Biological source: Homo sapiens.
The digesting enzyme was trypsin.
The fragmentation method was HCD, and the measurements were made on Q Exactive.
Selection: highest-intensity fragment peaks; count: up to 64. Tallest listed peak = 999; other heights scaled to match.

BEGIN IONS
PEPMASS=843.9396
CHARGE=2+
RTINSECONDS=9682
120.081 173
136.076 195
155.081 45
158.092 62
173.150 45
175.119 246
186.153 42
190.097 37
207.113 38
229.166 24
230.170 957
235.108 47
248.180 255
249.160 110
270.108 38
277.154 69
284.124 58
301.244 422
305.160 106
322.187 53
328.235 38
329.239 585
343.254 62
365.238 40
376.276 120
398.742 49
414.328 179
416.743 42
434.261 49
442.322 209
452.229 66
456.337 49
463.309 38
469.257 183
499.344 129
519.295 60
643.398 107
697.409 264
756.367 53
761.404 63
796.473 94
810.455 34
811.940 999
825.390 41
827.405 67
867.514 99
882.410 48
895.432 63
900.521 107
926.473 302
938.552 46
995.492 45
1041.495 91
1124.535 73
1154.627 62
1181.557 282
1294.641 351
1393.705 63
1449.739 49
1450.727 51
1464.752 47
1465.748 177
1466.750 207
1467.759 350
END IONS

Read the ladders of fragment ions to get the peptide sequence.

The precursor, m/z 843.9396 with charge state 2+, has neutral mass 1685.865 Da.

Stepping through the y ions from the C-terminus, beginning from water plus a proton (19.018):
y1 175.119: +156.101 = R
y2 322.187: +147.068 = F
y3 469.257: +147.070 = F
y 756.367: +287.110 = a gap that could be T + W
y 827.405: +71.038 = A
y 926.473: +99.068 = V
y 1041.495: +115.022 = D
Last y -> MH+ (whole peptide): 645.38 = residues not identified by this step

b series, read from the N-terminus, starting from a proton (1.007):
b1 329.239: +328.232 = V with the terminal +229.16
b2 442.322: +113.083 = L/I
b3 499.344: +57.022 = G
b5 761.404: +262.060 = a gap that could be D + M(+15.99)

The complement of y 1041.495 lies 147.04 from b 499.344: M(+15.99)

So far the sequence reads [TMT6plex]-VLGM[Oxidation]DVA[gap 287.110]FFR, with masses in place of the unread parts. Any L could be I.

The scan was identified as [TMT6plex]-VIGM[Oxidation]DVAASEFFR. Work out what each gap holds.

ASE accounts for the 287.110 gap (calc. 287.112).
Calculated mass 1685.865 Da; observed 1685.865 Da.

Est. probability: 99%
Assignments:
y1 175.119
y2 322.187
y3 469.257
y6 756.367
y7 827.405
y8 926.473
y9 1041.495
b1 329.239
b2 442.322
b3 499.344
b5 761.404
y1-NH3 158.092
y2-NH3 305.160
y3-NH3 452.229
y10-CH4SO 1124.535
y11-CH4SO 1181.557
y12-CH4SO 1294.641
b5-CH4SO 697.409
b6-CH4SO 796.473
b7-CH4SO 867.514
b8-CH4SO 938.552
b10-CH4SO 1154.627
a1 301.244
a2 414.328
parent-CH4SO^2 811.940
Imm-F 120.081
tag ion 230.170